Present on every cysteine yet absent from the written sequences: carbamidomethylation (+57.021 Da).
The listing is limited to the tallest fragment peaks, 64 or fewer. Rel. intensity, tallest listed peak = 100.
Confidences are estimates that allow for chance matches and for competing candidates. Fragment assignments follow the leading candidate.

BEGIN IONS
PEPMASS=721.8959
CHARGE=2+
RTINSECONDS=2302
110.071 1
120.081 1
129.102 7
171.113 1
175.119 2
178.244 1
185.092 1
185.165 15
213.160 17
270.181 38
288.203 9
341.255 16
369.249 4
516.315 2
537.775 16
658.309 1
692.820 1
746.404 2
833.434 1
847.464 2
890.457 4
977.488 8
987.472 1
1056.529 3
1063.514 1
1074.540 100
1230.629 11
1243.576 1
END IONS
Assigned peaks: 175.119 = y1+ +R; 288.203 = y2+ +L; 516.315 = y4+ +VE; 746.404 = y6+ +TE; 833.434 = y7+ +S; 890.457 = y8+ +G; 977.488 = y9+ +S; 1074.540 = y10+ +P; 537.775 = y10++; 1230.629 = y12+ +GV; 213.160 = b2+ +VI; 270.181 = b3+ +G; 369.249 = b4+ +V; 1056.529 = y10-H2O+; 185.165 = a2+; 341.255 = a4+; 171.113 = int IG; 185.092 = int PS
Sequence: VIGVPSGSTEVELR
Reliability: very strong
Formula: C62H107N17O22; Calculated monoisotopic mass: 1441.7777 Da; Matched intensity: 93%; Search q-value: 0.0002; Observed mass: 1441.777 Da; Specificity: one end was not made by the enzyme; Stretches of unproven order: V1-I2, T9-E10, V11-E12

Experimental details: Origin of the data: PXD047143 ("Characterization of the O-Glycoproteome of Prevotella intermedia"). Organism: Prevotella intermedia ATCC 25611 = DSM 20706. The sample: strain: ATCC 25611. Protease: trypsin. Instrument for these spectra: Orbitrap Fusion Lumos.